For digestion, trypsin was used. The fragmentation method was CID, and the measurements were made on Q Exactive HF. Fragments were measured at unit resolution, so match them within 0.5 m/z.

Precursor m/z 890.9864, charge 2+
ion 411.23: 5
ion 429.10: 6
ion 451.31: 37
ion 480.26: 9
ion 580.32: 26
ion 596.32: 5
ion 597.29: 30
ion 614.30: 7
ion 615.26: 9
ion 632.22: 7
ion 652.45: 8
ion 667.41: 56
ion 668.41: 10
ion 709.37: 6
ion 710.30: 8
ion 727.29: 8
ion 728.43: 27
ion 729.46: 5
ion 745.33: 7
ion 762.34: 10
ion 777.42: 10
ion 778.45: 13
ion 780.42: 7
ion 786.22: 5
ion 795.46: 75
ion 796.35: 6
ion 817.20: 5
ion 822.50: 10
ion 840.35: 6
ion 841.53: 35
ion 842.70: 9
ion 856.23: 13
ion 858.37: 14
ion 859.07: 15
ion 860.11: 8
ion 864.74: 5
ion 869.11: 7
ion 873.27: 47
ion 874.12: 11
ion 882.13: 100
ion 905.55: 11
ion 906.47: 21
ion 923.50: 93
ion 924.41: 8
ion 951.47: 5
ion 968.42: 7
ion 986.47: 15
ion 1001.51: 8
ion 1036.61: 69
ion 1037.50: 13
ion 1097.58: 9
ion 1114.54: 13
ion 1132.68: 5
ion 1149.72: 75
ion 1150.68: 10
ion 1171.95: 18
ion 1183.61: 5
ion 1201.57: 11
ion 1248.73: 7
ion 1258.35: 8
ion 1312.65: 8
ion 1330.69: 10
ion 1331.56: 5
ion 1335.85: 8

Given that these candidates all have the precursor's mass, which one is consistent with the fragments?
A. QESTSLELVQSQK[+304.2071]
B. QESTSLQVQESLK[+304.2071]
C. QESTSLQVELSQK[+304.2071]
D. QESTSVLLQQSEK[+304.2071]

Option D. Count the b and y ions that match: 6 for A, 9 for B, 7 for C and 17 for D.

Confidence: high, 99%
Peak annotations: 451.31: y1; 580.32: y2; 667.41: y3; 795.46: y4; 923.50: y5; 1036.61: y6; 1149.72: y7; 1248.73: y8; 1335.85: y9; 762.34: y11++; 632.22: b6; 745.33: b7; 858.37: b8; 986.47: b9; 1114.54: b10; 1201.57: b11; 1330.69: b12; 777.42: y4-H2O; 778.45: y4-NH3; 905.55: y5-H2O; 906.47: y5-NH3; 1132.68: y7-NH3; 429.10: b4-NH3; 614.30: b6-H2O; 615.26: b6-NH3; 727.29: b7-H2O; 728.43: b7-NH3; 840.35: b8-H2O; 968.42: b9-H2O; 1097.58: b10-NH3; 1183.61: b11-H2O; 1312.65: b12-H2O; 882.13: parent-H2O++; 729.46: b7-NH3 13C; 796.35: y4 13C; 924.41: y5 13C; 1037.50: y6 13C; 1150.68: y7 13C; 1331.56: b12 13C